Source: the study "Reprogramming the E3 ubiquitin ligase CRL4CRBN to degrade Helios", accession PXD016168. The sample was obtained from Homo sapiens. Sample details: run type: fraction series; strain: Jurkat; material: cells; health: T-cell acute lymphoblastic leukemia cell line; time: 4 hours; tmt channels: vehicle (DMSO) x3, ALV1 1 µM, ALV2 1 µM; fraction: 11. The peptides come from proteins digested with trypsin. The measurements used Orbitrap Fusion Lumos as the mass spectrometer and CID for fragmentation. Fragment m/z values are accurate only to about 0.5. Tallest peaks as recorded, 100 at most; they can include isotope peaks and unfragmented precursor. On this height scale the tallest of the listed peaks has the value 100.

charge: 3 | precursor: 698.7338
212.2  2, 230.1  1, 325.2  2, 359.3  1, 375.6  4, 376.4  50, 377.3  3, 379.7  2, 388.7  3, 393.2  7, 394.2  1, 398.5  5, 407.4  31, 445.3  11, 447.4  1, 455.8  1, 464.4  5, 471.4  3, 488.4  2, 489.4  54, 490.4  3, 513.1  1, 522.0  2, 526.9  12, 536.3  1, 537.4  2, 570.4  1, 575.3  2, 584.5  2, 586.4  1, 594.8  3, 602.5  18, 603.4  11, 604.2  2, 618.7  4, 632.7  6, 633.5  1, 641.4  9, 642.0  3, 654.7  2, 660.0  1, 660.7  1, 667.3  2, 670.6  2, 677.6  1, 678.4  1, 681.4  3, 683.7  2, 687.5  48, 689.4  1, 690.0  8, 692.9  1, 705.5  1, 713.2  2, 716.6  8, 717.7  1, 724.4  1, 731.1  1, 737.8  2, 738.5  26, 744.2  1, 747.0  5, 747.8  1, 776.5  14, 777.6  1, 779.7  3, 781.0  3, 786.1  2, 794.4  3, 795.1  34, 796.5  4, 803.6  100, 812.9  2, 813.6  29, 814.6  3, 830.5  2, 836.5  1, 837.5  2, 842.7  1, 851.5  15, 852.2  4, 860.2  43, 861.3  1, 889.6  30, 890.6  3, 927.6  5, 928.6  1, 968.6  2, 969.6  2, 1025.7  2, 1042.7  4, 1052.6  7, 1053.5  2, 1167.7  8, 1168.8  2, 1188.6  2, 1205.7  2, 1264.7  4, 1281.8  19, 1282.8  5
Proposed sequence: (tmt)-ITSSSAIYDNPNLIK(tmt)
Confidence: 0.99
Mods: a TMT 6/10/11-plex tag on the N-terminus and a TMT 6/10/11-plex tag on K15
Formula: C88[13C]8H158N20[15N]2O29
Error: +1.0 ppm
Share of listed intensity explained: 73%
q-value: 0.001
From protein: mRNA-decapping enzyme 1B (DCP1B, Q8IZD4)
Precursor neutral mass: 2093.180 Da
Order taken from the database: I1-A6
Fragment ions:
| m/z | ion |
|---|---|
| 376.4 | y1+ |
| 489.4 | y2+ |
| 602.5 | y3+ |
| 716.6 | y4+ |
| 813.6 | y5+ |
| 407.4 | y5++ |
| 927.6 | y6+ |
| 464.4 | y6++ |
| 1042.7 | y7+ |
| 522.0 | y7++ |
| 1205.7 | y8+ |
| 776.5 | b6+ |
| 889.6 | b7+ |
| 445.3 | b7++ |
| 1052.6 | b8+ |
| 526.9 | b8++ |
| 1167.7 | b9+ |
| 1281.8 | b10+ |
| 641.4 | b10++ |
| 690.0 | b11++ |
| 747.0 | b12++ |
| 803.6 | b13++ |
| 860.2 | b14++ |
| 471.4 | y2-H2O+ |
| 796.5 | y5-NH3+ |
| 1025.7 | y7-NH3+ |
| 687.5 | b5-H2O+ |
| 1264.7 | b10-NH3+ |
| 377.3 | y1+ iso1 |
| 490.4 | y2+ iso1 |
| 717.7 | y4+ iso1 |
| 777.6 | b6+ iso1 |
| 814.6 | y5+ iso1 |
| 890.6 | b7+ iso1 |
| 928.6 | y6+ iso1 |
| 1053.5 | b8+ iso1 |
| 1168.8 | b9+ iso1 |
| 1282.8 | b10+ iso1 |